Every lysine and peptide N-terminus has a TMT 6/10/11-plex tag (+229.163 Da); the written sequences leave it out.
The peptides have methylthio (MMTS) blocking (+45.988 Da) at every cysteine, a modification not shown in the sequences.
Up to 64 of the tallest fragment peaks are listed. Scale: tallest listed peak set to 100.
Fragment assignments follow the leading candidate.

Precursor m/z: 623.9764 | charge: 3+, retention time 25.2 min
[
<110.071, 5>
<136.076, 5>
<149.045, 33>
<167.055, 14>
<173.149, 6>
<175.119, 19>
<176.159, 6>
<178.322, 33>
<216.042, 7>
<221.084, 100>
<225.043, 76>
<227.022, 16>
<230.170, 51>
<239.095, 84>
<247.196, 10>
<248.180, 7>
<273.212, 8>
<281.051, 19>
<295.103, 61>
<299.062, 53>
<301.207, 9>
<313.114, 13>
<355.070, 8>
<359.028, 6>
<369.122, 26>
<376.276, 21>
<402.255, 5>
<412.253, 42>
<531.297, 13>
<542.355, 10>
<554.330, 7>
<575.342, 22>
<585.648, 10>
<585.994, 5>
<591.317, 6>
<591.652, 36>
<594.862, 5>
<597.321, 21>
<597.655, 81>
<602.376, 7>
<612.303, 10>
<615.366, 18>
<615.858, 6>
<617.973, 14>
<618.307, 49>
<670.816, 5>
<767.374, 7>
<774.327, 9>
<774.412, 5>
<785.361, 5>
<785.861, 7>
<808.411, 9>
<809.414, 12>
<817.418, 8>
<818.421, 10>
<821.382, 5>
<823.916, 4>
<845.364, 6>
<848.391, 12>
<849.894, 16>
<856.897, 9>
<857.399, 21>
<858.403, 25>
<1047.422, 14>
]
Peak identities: 230.17 = whole tag | 412.25 = y4++ | 175.12 = y1 | 1047.42 = b7 | 617.97 = p-H2O+++ | 531.30 = b3 | 301.21 = b1 | 774.33 = b4 | 273.21 = a1 | 216.04 = imm Y(ph) | 785.86 = y10++ isotope | 845.36 = b5 | 591.32 = p-H3PO4+++ | 402.26 = b2 | 136.08 = imm Y | 785.36 = y10++
Hits: {"ATEY[+79.9663]ASDQKYR": 0.99}
Mods: phosphorylation on Y4
Formula: C73[13C]8H127N18[15N]2O28P
Calculated mass: 1868.9075 Da
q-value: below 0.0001
Protein: Nebulin (Neb, A0A571BF58)
Protein's organism: Mus musculus
Precursor neutral mass: 1868.907 Da
Stretches of unproven order: S6-D7, Q8-Y10

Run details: organism=Mus musculus. The protease here was trypsin. Acquisition instrument: Orbitrap Fusion Lumos.